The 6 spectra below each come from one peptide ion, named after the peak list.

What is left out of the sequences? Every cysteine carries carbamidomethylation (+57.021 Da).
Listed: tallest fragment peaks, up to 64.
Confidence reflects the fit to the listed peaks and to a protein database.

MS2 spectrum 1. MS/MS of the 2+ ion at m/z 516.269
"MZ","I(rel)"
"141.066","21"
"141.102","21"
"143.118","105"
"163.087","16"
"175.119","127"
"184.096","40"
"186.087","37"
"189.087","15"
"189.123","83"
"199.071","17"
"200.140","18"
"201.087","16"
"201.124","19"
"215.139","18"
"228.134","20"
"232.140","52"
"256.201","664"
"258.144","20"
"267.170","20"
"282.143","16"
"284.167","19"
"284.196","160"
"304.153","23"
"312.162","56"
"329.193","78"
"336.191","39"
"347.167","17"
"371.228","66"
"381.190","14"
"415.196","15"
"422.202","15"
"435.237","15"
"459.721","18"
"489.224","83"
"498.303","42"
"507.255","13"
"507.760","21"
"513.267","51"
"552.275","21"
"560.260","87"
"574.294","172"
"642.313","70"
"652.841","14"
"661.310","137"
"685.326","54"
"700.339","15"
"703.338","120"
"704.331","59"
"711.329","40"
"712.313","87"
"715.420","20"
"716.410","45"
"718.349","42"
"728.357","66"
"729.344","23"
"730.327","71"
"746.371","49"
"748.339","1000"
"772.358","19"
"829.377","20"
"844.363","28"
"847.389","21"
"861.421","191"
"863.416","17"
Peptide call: [+42.0106]-KLSTACPGR (99%)
Monoisotopic mass: 1030.5230 Da | Intensity explained: 67% | Bonds covered: 8 of 8 | Protein match: Exportin-2 (CSE1L, P55060)
Marked peaks: 143.118 -> a1+, 175.119 -> y1+, 189.087 -> ST internal, 201.124 -> LS internal, 232.140 -> y2+, 256.201 -> a2+, 267.170 -> b2-NH3+, 284.196 -> b2+, 312.162 -> y3-NH3+, 329.193 -> y3+, 371.228 -> b3+, 489.224 -> y4+, 507.760 -> p-NH3++, 560.260 -> y5+, 661.310 -> y6+, 703.338 -> b6+, 730.327 -> y7-H2O+, 748.339 -> y7+, 861.421 -> y8+

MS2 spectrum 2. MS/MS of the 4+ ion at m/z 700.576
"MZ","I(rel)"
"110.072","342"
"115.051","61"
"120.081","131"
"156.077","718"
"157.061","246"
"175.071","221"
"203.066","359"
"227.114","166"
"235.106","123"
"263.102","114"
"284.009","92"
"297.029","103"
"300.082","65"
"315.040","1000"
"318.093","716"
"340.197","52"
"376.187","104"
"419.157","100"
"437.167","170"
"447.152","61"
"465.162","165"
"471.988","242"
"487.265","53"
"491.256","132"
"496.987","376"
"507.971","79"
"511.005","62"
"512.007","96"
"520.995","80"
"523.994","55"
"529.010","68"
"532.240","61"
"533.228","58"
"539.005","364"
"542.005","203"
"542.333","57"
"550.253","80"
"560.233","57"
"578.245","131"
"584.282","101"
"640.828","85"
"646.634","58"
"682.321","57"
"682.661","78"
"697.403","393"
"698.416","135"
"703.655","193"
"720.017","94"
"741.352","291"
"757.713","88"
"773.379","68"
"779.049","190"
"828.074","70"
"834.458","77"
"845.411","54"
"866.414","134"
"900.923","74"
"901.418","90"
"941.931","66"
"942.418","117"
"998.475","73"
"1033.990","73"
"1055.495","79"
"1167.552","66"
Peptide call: SDDFLLGNHGYDNALADM[+15.9949]HPIFLAH (99%)
Monoisotopic mass: 2798.2759 Da | Intensity explained: 57% | Bonds covered: 16 of 24 | Protein match: Ectonucleotide pyrophosphatase/phosphodiesterase family member 5 (ENPP5, Q9UJA9)
Marked peaks: 110.072 -> imm H, 120.081 -> imm F, 156.077 -> y1+, 175.071 -> a2+, 203.066 -> b2+, 227.114 -> y2+, 235.106 -> DF-CO internal, 263.102 -> DF internal, 300.082 -> b3-H2O+, 318.093 -> b3+, 340.197 -> y3+, 376.187 -> DFL internal, 437.167 -> a4+, 447.152 -> b4-H2O+, 465.162 -> b4+, 487.265 -> y4+, 491.256 -> y8++, 542.333 -> PIFLA internal, 550.253 -> a5+, 560.233 -> b5-H2O+, 578.245 -> b5+, 584.282 -> y10++, 640.828 -> y11++, 646.634 -> y17+++, 697.403 -> y6+, 703.655 -> y19+++, 741.352 -> y20+++, 779.049 -> y21+++, 828.074 -> y22+++, 834.458 -> y7+, 866.414 -> y23+++, 900.923 -> y16++, 901.418 -> y16++ isotope, 1167.552 -> y10+

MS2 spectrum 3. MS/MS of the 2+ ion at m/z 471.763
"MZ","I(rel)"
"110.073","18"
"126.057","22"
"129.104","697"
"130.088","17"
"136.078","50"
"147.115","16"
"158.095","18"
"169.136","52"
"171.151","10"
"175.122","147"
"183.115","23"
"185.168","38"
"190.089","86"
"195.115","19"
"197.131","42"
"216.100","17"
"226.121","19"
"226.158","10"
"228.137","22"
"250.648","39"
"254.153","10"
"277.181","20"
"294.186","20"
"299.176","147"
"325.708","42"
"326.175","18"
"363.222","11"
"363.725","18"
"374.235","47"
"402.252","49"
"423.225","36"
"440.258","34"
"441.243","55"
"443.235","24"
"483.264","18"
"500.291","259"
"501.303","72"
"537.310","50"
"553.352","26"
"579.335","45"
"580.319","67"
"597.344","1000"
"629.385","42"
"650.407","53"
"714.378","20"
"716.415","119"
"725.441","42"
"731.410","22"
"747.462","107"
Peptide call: [+42.0106]-FRPPVER (95%)
Monoisotopic mass: 941.5083 Da | Intensity explained: 52% | Bonds covered: 4 of 6
Marked peaks: 158.095 -> y1-NH3+, 169.136 -> PV-CO internal, 175.122 -> y1+, 190.089 -> b1+, 195.115 -> PP internal, 197.131 -> PV internal, 250.648 -> y4++, 294.186 -> PPV internal, 299.176 -> y5++, 326.175 -> PVE internal, 483.264 -> y4-NH3+, 500.291 -> y4+, 579.335 -> y5-H2O+, 580.319 -> y5-NH3+, 597.344 -> y5+

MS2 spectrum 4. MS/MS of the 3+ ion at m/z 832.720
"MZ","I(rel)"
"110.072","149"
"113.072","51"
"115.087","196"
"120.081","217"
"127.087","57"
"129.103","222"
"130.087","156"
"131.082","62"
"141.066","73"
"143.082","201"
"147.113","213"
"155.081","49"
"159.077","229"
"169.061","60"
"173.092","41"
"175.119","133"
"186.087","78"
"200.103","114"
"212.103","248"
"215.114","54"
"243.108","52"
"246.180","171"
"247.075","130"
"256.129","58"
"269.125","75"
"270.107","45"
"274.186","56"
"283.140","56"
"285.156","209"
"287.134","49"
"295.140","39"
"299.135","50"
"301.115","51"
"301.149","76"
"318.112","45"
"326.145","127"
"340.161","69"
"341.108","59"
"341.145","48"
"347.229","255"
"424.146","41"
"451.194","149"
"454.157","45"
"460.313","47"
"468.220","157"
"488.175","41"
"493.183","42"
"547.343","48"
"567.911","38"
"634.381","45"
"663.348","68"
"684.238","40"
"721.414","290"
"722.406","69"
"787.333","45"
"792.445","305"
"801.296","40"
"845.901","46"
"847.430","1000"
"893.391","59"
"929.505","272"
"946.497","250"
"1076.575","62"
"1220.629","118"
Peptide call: AAGTGQGDFGPNSDGSFHASSSLTVK with an M+1 precursor (90%)
Monoisotopic mass: 2494.1361 Da | Intensity explained: 60% | Bonds covered: 15 of 25 | Protein match: IgG receptor FcRn large subunit p51 (FCGRT, P55899)
Marked peaks: 110.072 -> imm H, 115.087 -> a2+, 120.081 -> imm F, 127.087 -> GP-CO internal, 129.103 -> y1-H2O+, 130.087 -> y1-NH3+, 131.082 -> GT-CO internal, 141.066 -> GT-H2O internal, 143.082 -> b2+, 147.113 -> y1+, 155.081 -> GP internal, 159.077 -> GT internal, 186.087 -> GQ internal, 200.103 -> b3+, 212.103 -> PN internal, 243.108 -> GQG internal, 246.180 -> y2+, 269.125 -> GPN internal, 283.140 -> b4-H2O+, 287.134 -> TGQ internal, 299.135 -> PNS internal, 301.115 -> QGD internal, 301.149 -> b4+, 340.161 -> b5-H2O+, 347.229 -> y3+, 460.313 -> y4+, 468.220 -> b6-H2O+, 547.343 -> y5+, 634.381 -> y6+, 721.414 -> y7+, 787.333 -> b9-H2O+, 792.445 -> y8+, 845.901 -> y17++, 929.505 -> y9+, 1076.575 -> y10+, 1220.629 -> y12+

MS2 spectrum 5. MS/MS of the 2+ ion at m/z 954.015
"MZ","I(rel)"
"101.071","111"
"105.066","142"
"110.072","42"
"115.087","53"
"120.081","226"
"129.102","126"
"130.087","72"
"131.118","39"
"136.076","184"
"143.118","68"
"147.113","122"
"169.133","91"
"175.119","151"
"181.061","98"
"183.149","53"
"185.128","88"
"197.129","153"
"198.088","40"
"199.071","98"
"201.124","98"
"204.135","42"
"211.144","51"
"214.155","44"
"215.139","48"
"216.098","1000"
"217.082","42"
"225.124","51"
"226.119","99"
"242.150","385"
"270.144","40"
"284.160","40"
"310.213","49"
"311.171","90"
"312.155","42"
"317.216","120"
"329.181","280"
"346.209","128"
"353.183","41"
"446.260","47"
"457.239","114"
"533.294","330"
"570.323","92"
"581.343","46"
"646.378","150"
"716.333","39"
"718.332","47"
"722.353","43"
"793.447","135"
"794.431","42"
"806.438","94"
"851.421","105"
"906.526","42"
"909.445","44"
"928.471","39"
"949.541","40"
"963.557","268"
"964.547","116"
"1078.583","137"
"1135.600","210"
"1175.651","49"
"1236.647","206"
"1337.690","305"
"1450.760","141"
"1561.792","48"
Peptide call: SQLQLTTGN[+0.9840]GLFLSEGLK (99%)
Monoisotopic mass: 1906.0048 Da | Intensity explained: 70% | Bonds covered: 15 of 17 | Protein match: Alpha-1-antitrypsin (SERPINA1, P01009)
Marked peaks: 101.071 -> imm Q, 120.081 -> imm F, 129.102 -> y1-H2O+, 130.087 -> y1-NH3+, 147.113 -> y1+, 197.129 -> LT-H2O internal, 198.088 -> b2-H2O+, 199.071 -> b2-NH3+, 201.124 -> LS internal, 214.155 -> QL-CO internal, 215.139 -> LT internal, 216.098 -> b2+, 217.082 -> SE internal, 242.150 -> QL internal, 311.171 -> b3-H2O+, 312.155 -> b3-NH3+, 317.216 -> y3+, 329.181 -> b3+, 446.260 -> y4+, 457.239 -> b4+, 533.294 -> y5+, 570.323 -> b5+, 646.378 -> y6+, 793.447 -> y7+, 906.526 -> y8+, 963.557 -> y9+, 1078.583 -> y10+, 1135.600 -> y11+, 1236.647 -> y12+, 1337.690 -> y13+, 1450.760 -> y14+, 1561.792 -> y15-NH3+

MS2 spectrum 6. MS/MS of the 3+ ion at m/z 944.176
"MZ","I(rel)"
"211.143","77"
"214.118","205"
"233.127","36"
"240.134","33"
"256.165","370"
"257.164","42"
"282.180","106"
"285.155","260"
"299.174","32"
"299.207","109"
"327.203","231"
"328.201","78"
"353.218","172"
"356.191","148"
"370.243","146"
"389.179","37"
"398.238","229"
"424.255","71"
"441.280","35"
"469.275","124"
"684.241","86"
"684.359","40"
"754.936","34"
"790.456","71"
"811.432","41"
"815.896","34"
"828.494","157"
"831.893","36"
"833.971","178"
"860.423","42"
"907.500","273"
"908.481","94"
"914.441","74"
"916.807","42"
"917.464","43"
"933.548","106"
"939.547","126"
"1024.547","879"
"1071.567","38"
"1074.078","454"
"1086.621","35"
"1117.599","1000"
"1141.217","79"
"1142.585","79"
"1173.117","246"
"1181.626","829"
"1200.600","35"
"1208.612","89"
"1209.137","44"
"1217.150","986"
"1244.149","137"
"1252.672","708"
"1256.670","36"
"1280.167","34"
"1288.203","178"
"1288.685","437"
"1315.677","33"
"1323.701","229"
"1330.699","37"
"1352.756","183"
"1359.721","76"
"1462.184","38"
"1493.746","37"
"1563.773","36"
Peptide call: [+42.0106]-AAAAAAQSVYAFSARPLAGGEPVSLGSLR (90%)
Monoisotopic mass: 2829.4773 Da | Intensity explained: 66% | Bonds covered: 15 of 28 | Protein match: Glutathione peroxidase 1 (GPX1, P07203)
Marked peaks: 211.143 -> PL internal, 214.118 -> AAA internal, 282.180 -> PLA internal, 285.155 -> AAAA internal, 754.936 -> y15++, 790.456 -> y16++, 828.494 -> y8+, 833.971 -> y17++, 907.500 -> y18++, 1024.547 -> y20++, 1071.567 -> y11+, 1074.078 -> y21++, 1117.599 -> y22++, 1173.117 -> y23-NH3++, 1181.626 -> y23++, 1208.612 -> y24-NH3++, 1217.150 -> y24++, 1244.149 -> y25-NH3++, 1252.672 -> y25++, 1288.203 -> y26++, 1323.701 -> y27++, 1352.756 -> y14+

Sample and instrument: This one is from Homo sapiens. Fragmented by HCD.